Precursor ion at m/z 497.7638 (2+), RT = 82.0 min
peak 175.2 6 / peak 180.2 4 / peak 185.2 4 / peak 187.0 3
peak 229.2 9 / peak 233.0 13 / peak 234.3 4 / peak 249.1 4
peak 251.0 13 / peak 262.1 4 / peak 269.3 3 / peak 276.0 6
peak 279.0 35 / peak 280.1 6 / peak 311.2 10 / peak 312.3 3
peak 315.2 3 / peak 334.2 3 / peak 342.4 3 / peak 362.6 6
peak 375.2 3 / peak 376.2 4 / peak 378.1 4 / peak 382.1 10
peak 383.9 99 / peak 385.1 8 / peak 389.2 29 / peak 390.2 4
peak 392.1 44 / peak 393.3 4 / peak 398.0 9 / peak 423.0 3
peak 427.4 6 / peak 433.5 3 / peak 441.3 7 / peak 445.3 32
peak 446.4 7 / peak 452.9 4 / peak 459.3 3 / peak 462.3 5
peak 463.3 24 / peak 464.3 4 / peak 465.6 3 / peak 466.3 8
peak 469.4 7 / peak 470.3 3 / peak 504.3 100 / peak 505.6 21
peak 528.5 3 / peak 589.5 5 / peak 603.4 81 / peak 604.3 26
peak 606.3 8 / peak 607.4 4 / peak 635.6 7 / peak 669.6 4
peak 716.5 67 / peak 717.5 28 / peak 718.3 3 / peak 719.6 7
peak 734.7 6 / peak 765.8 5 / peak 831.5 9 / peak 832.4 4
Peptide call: YDLVDLTR
Match probability: 0.99
Competing matches: none
PTMs: none | Molecular formula: C44H71N11O15 | Calculated mass: 993.5131 Da | Precursor mass error: -0.1 ppm | Intensity explained: 56% | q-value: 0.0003 | Order not fixed by the main ion series: L6-T7
Peak assignments:
peak 175.2 6 [y1] / peak 180.2 4 [?] / peak 185.2 4 [?] / peak 187.0 3 [?]
peak 229.2 9 [?] / peak 233.0 13 [?] / peak 234.3 4 [?] / peak 249.1 4 [?]
peak 251.0 13 [a2] / peak 262.1 4 [?] / peak 269.3 3 [?] / peak 276.0 6 [?]
peak 279.0 35 [b2] / peak 280.1 6 [?] / peak 311.2 10 [?] / peak 312.3 3 [?]
peak 315.2 3 [?] / peak 334.2 3 [?] / peak 342.4 3 [?] / peak 362.6 6 [?]
peak 375.2 3 [?] / peak 376.2 4 [?] / peak 378.1 4 [?] / peak 382.1 10 [?]
peak 383.9 99 [?] / peak 385.1 8 [?] / peak 389.2 29 [y3] / peak 390.2 4 [y3+i]
peak 392.1 44 [b3] / peak 393.3 4 [b3+i] / peak 398.0 9 [?] / peak 423.0 3 [?]
peak 427.4 6 [?] / peak 433.5 3 [?] / peak 441.3 7 [?] / peak 445.3 32 [?]
peak 446.4 7 [?] / peak 452.9 4 [?] / peak 459.3 3 [?] / peak 462.3 5 [?]
peak 463.3 24 [a4] / peak 464.3 4 [?] / peak 465.6 3 [?] / peak 466.3 8 [?]
peak 469.4 7 [?] / peak 470.3 3 [?] / peak 504.3 100 [y4] / peak 505.6 21 [?]
peak 528.5 3 [?] / peak 589.5 5 [?] / peak 603.4 81 [y5] / peak 604.3 26 [y5+i]
peak 606.3 8 [b5] / peak 607.4 4 [?] / peak 635.6 7 [?] / peak 669.6 4 [?]
peak 716.5 67 [y6] / peak 717.5 28 [y6+i] / peak 718.3 3 [?] / peak 719.6 7 [?]
peak 734.7 6 [?] / peak 765.8 5 [?] / peak 831.5 9 [y7] / peak 832.4 4 [y7+i]

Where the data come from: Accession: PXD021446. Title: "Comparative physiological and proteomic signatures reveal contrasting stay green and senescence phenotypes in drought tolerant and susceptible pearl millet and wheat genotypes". Organisms in this study: Triticum aestivum and [Pennisetum] glaucum subsp. monodii. Enzymatic digestion was performed using trypsin. The fragmentation method was CID, and the measurements were made on LTQ Orbitrap Elite. Fragment masses are of low resolution, good to about 0.5 m/z.